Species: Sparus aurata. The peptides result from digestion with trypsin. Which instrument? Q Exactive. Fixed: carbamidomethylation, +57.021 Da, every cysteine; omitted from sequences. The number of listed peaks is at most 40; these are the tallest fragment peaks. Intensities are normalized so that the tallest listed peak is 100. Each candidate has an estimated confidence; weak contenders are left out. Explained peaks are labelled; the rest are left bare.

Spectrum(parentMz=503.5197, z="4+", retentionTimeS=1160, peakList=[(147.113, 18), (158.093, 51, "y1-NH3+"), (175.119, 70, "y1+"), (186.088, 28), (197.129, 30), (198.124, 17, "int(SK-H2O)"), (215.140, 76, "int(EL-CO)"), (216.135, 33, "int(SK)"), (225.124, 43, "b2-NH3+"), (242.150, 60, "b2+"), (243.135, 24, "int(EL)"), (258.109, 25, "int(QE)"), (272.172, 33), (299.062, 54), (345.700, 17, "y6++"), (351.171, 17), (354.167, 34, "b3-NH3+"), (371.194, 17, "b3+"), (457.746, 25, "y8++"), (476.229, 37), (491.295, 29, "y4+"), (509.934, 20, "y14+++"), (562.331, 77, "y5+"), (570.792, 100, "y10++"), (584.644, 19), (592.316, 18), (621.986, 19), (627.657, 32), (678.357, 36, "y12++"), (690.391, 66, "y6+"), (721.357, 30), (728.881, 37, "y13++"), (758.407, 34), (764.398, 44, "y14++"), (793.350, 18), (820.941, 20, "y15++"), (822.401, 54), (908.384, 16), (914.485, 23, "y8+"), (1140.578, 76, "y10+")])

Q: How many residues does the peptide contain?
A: 18 residues long.

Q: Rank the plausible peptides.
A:
  LQELATSKPESHQATSKR (prob. 0.99)

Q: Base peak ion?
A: mz=570.792; ion=y10++; description=the last 10 residues (PESHQATSKR), charge 2+